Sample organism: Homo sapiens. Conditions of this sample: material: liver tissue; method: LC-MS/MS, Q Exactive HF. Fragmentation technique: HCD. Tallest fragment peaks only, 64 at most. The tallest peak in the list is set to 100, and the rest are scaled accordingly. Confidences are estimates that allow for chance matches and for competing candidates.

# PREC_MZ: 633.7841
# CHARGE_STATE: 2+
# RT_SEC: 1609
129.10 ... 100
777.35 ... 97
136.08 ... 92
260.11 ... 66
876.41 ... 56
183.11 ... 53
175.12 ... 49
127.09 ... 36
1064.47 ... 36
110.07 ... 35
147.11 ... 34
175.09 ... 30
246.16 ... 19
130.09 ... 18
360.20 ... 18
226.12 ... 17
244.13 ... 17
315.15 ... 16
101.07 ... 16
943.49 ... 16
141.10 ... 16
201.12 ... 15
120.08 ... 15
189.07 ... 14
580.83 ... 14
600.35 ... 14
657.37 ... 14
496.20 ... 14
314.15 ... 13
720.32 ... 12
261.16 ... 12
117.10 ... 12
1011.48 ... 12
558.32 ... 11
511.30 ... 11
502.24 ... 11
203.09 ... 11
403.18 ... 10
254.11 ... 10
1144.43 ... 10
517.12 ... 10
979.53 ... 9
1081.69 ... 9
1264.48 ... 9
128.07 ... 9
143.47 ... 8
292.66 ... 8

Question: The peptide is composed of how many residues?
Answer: Its length is 13 residues.

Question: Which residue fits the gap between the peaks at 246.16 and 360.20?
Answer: The residue mass of asparagine (N) is 114.04, which matches the gap of 114.04.

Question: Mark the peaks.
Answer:
y8: 777.35
b3: 260.11
y9: 876.41
y1: 175.12
y11: 1064.47
a2: 175.09
y2: 246.16
y3: 360.20
internal VGS-H2O: 226.12
internal VGS: 244.13
y7: 720.32
b2: 203.09

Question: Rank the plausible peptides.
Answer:
1) AMGMVGSGTN(+0.98)NAR [probable, 90%]
2) AMGMVGSGTNN(+0.98)AR [outside chance, 5%]

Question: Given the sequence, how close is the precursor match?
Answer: Error in ppm: +3.5 (calculated m/z 633.7819).

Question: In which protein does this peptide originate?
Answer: 26S proteasome non-ATPase regulatory subunit 2 (PSMD2, Q13200), residues 728 to 740.

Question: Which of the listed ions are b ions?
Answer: b2 and b3.